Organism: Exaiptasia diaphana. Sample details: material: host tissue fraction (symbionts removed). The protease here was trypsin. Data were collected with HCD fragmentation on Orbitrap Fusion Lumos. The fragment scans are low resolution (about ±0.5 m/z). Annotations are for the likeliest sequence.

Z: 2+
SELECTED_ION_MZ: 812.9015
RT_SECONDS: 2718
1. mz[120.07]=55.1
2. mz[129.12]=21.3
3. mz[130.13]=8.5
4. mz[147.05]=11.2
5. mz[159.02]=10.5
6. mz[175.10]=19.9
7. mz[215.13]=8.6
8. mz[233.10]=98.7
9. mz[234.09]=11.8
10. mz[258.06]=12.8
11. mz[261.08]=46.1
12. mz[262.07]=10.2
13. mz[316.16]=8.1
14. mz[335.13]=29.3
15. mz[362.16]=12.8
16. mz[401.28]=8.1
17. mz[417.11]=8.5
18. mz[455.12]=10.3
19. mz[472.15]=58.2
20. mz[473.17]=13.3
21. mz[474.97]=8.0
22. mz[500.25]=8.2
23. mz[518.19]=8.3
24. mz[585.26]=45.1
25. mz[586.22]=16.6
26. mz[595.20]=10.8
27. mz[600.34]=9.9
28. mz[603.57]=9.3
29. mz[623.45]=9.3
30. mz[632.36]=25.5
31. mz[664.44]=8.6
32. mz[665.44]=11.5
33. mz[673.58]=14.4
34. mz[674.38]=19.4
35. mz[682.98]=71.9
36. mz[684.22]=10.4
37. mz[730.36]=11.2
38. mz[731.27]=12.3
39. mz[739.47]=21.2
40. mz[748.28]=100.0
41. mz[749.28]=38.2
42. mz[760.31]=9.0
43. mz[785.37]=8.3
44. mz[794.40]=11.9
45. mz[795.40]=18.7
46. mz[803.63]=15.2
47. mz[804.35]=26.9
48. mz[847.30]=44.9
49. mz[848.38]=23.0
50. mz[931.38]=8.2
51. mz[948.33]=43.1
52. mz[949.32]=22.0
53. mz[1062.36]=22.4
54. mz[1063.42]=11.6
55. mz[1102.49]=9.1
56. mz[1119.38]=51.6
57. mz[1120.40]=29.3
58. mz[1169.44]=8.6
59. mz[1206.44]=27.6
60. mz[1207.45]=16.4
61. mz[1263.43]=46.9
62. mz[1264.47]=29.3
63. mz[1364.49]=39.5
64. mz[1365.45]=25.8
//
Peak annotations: 175.10 = y(1), 335.13 = y(2), 472.15 = y(3), 585.26 = y(4), 748.28 = y(5), 847.30 = y(6), 948.33 = y(7), 474.97 = y(7)^2, 1062.36 = y(8), 1119.38 = y(9), 1206.44 = y(10), 603.57 = y(10)^2, 1263.43 = y(11), 632.36 = y(11)^2, 1364.49 = y(12), 682.98 = y(12)^2, 739.47 = y(13)^2, 261.08 = b(2), 362.16 = b(3), 455.12 = y(3)-17, 931.38 = y(7)-17, 760.31 = b(8)-18, 233.10 = a(2), 803.63 = parent-18^2, 473.17 = y(3) M+1, 586.22 = y(4) M+1, 749.28 = y(5) M+1, 848.38 = y(6) M+1, 949.32 = y(7) M+1, 1063.42 = y(8) M+1, 1120.40 = y(9) M+1, 1207.45 = y(10) M+1, 1264.47 = y(11) M+1, 1365.45 = y(12) M+1
Candidates:
1. FLTGSGNTVYLHC(+57.02)R, almost certain
Calculated monoisotopic mass: 1623.7828 Da; Cleavages seen: 13 of 13; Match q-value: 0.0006; Protein match: ZP domain-containing protein (A0A913X4J0); Protein positions: 252-265; Neutral mass: 1623.788 Da; Order not fixed by the main ion series: none